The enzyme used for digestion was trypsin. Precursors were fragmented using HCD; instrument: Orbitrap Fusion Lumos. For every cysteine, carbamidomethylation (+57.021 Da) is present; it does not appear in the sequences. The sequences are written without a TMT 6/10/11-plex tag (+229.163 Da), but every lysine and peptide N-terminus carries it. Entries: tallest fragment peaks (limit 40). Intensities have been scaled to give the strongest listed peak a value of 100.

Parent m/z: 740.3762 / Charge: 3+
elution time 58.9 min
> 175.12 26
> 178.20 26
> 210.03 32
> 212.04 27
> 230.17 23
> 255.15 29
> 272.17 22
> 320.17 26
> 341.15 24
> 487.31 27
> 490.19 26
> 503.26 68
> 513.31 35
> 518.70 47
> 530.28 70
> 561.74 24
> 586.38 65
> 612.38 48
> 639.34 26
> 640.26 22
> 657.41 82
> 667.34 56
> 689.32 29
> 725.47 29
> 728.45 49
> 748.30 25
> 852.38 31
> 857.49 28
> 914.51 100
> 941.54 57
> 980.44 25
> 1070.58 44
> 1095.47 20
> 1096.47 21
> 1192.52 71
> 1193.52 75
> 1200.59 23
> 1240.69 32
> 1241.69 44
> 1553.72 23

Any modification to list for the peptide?
No, there is none to report.

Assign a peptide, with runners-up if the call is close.
SLGVAAEGLPDQYADGEAAR
P(correct): 0.99

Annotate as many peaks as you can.
* 175.12 = y1+
* 230.17 = tag ion
* 341.15 = PDQ internal
* 487.31 = b3+
* 503.26 = y5+
* 586.38 = b4+
* 657.41 = b5+
* 689.32 = y7+
* 728.45 = b6+
* 852.38 = y8+
* 857.49 = b7+
* 914.51 = b8+
* 980.44 = y9+
* 1095.47 = y10+
* 1096.47 = y10+ M+1
* 1192.52 = y11+
* 1193.52 = y11+ M+1

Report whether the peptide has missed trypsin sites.
None.